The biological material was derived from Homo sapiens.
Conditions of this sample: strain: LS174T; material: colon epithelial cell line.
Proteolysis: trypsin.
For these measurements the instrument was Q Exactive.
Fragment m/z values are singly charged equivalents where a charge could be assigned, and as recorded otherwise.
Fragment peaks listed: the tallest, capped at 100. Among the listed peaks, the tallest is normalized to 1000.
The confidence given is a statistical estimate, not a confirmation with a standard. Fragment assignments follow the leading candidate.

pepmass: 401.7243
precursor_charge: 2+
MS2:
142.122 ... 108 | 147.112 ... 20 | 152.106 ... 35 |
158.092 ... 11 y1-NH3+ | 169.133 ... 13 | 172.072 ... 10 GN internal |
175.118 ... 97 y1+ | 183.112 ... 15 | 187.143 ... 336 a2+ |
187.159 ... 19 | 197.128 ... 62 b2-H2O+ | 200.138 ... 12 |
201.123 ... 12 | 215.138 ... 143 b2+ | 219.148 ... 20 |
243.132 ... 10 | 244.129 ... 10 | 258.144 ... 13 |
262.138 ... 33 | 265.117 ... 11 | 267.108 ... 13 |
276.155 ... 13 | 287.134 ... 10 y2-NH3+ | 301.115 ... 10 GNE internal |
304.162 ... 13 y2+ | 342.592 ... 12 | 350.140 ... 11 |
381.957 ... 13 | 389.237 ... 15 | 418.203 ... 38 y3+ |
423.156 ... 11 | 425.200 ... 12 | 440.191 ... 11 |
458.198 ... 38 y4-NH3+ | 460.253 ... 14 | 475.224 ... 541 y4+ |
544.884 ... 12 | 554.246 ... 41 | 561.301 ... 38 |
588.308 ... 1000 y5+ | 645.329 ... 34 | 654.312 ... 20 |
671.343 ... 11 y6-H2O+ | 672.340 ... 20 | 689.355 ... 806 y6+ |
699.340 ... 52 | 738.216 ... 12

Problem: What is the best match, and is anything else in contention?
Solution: ITIGNER
Estimated confidence: 99%
Alternatives: none close

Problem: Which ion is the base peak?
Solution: The ion at m/z 588.308 is y5+, corresponding to the last 5 residues (IGNER), charge 1+.